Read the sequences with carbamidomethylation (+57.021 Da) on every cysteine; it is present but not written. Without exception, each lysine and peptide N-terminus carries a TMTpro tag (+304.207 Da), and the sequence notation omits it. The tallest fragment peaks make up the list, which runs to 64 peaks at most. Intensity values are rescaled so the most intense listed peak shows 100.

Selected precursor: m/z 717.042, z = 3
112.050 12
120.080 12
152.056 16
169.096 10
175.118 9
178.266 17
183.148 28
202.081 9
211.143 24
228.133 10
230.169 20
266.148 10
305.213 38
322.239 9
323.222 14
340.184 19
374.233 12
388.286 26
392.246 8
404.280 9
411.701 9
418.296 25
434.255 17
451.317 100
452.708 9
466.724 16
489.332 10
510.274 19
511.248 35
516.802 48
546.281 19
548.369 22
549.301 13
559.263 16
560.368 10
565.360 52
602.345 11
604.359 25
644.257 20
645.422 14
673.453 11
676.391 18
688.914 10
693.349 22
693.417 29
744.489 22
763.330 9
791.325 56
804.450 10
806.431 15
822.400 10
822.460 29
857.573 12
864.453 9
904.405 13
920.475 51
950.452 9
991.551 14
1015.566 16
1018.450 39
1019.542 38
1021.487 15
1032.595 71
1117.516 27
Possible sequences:
1) S[Phospho]GDFLNVPLEQNK - 85%
PTMs: phosphorylation on S1 | Formula: C80[13C]14H152N19[15N]4O31P | Intensity explained: 60% | Cleavages seen: 9 of 12 | Neutral mass: 2148.104 Da
Fragment ions: 451.317 -> y1, 565.360 -> y2, 693.417 -> y3, 822.460 -> y4, 1032.595 -> y6, 516.802 -> y6++, 644.257 -> b3, 791.325 -> b4, 904.405 -> b5, 1018.450 -> b6, 1117.516 -> b7, 676.391 -> y3-NH3, 804.450 -> y4-H2O, 1015.566 -> y6-NH3, 546.281 -> b3-H3PO4, 693.349 -> b4-H3PO4, 806.431 -> b5-H3PO4, 920.475 -> b6-H3PO4, 1019.542 -> b7-H3PO4, 763.330 -> a4, 183.148 -> int. PL-CO, 211.143 -> int. PL, 228.133 -> int. LN, 340.184 -> int. PLE, 120.080 -> Imm-F, 305.213 -> tag ion

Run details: Experimental condition: fraction: 1. Digestion protease: trypsin. The method of fragmentation was HCD.